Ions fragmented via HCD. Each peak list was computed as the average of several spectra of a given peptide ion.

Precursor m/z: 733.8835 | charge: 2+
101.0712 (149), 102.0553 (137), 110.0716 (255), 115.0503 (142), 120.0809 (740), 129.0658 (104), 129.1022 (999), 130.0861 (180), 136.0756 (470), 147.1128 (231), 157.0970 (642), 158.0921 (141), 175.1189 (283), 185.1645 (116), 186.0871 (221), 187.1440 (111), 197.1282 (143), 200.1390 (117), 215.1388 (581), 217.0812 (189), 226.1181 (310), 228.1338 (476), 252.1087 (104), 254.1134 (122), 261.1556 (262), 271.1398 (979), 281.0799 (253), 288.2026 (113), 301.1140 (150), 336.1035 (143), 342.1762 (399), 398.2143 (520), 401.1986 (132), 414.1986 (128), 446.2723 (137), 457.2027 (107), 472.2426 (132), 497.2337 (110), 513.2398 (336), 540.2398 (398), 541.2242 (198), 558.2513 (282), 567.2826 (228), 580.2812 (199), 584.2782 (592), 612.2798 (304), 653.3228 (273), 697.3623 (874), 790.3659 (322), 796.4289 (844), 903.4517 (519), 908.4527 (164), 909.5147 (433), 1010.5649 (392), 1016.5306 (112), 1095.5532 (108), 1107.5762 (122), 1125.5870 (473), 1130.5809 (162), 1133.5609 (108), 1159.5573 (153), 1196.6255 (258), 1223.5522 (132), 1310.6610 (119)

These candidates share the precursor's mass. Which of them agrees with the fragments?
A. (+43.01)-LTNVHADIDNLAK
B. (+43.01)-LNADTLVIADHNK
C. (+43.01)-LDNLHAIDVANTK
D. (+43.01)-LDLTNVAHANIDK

B, that is, (+43.01)-LNADTLVIADHNK.

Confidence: almost certain
Peak identities: a_1 = 129.1022, b_2 = 271.1398, y_6 = 697.3623, y_7 = 796.4289, b_1 = 157.0970, y_5 = 584.2782, int(TL) = 215.1388, y_3 = 398.2143, y_10 = 1125.5870, y_8 = 909.5147, b_3 = 342.1762, b_5-H2O = 540.2398, y_9 = 1010.5649, y_4 = 513.2398, b_5 = 558.2513, b_6-H2O = 653.3228, y_2 = 261.1556, y_11 = 1196.6255, H immonium = 110.0716, y_1 = 147.1128, int(NA) = 186.0871, b_5-NH3 = 541.2242, int(DT) = 217.0812, y_1-NH3 = 130.0861, int(NAD) = 301.1140, int(TL-H2O) = 197.1282, int(NA-CO) = 158.0921, int(ADTL) = 401.1986, b_2-NH3 = 254.1134, y_10-H2O = 1107.5762, y_12 = 1310.6610, int(TL-CO) = 187.1440, b_4 = 457.2027, int(HN) = 252.1087